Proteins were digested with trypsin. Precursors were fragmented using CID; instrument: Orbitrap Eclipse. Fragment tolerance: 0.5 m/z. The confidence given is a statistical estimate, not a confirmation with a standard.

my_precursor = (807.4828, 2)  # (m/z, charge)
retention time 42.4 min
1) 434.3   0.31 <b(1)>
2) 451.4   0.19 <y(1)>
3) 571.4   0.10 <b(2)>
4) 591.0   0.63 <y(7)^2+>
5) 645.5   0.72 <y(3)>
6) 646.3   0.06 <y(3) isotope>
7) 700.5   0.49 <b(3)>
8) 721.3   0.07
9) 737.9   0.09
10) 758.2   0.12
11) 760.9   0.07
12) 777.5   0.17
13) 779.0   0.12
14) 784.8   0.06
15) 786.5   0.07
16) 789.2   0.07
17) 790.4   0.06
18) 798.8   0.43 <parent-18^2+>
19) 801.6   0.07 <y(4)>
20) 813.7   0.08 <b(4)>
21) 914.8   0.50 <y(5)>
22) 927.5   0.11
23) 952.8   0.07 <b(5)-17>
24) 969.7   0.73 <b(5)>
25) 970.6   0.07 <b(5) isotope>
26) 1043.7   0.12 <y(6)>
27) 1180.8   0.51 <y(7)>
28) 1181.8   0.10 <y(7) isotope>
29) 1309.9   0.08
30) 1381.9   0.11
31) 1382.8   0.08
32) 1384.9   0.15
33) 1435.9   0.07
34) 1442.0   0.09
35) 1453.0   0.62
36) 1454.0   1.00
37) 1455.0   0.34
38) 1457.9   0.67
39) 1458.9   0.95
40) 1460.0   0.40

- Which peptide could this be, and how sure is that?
  [TMTpro]-EHELRPPK[TMTpro] - 99%

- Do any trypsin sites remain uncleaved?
  No.